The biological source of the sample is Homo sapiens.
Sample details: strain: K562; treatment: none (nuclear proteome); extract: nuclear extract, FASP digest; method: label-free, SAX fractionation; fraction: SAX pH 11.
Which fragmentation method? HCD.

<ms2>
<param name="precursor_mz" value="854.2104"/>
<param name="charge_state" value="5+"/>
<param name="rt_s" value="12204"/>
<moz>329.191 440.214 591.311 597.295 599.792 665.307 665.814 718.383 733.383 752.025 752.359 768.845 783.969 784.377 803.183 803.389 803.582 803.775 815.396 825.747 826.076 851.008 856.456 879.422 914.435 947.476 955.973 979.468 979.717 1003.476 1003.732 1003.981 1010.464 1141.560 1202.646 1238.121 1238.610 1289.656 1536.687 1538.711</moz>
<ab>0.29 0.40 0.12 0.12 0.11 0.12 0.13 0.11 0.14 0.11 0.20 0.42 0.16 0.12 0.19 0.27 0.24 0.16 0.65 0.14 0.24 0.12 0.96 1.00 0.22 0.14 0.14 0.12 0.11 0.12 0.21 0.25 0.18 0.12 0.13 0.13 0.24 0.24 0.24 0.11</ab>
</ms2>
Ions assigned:
- 329.191: y3
- 597.295: y5
- 879.422: y8
- 440.214: y8 2+
- 1010.464: y9
- 1536.687: y15
- 768.845: y15 2+
- 752.025: y22 3+
- 752.359: y22 3+ M+1
Rank 1: QQPPPYPLMHHQMPPPHPPQPGQIPGPGSMMPGQHMPGR
Est. probability: 60%
Other candidates: something else, 40%
Observed mass: 4266.016 Da